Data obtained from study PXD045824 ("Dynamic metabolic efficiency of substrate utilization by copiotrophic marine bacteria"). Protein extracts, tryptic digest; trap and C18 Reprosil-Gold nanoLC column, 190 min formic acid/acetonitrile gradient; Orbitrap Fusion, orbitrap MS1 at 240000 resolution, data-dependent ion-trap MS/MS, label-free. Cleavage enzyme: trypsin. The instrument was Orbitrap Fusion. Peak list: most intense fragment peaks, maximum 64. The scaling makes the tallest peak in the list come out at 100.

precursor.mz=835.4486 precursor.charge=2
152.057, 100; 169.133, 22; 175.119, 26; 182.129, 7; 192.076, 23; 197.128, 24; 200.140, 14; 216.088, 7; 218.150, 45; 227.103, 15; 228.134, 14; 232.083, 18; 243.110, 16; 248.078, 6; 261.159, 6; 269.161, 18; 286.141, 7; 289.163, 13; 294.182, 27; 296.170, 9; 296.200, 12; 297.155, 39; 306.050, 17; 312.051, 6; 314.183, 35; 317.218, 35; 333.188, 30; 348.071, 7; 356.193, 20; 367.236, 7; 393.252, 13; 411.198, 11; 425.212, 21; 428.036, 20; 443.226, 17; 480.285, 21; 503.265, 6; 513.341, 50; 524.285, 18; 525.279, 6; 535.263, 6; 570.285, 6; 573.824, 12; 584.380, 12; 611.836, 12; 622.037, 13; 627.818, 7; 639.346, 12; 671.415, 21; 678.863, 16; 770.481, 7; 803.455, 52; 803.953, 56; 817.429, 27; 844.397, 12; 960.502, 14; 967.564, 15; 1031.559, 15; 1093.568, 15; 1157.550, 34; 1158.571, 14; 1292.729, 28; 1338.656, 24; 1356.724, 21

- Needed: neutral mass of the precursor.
  1668.883 Da. Working: subtract the proton mass 1.00728 from the m/z, then multiply by 2.

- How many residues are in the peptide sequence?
  16 amino acid residues.

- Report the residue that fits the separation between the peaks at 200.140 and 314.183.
  Taking the difference yields 114.043, in agreement with asparagine (N), residue mass 114.043.

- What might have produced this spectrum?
  KANPEVNM[+15.9949]VSAPVVAK
Match probability: 0.99

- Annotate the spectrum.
  precursor-CH4SO^2 13C (803.953), precursor-CH4SO^2 (803.455), y_5 (513.341), y_2 (218.150), b_3-NH3 (297.155), b_3 (314.183), y_3 (317.218), b_11 (1157.550), y_13-CH4SO (1292.729), y_13 (1356.724), y_7 (671.415), y_13^2 (678.863), y_10 (1031.559), b_11-CH4SO (1093.568), y_10-CH4SO (967.564), b_2 (200.140), y_6 (584.380), int(PVV) (296.200), b_6 (639.346), b_3-H2O (296.170), y_8 (770.481), b_2-H2O (182.129), b_12^2 (627.818), int(APVV) (367.236), b_11-H2O^2 (570.285), b_10-NH3^2 (535.263)

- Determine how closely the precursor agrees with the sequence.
  Taking 835.4507 as the calculated m/z, the error equals -2.5 ppm.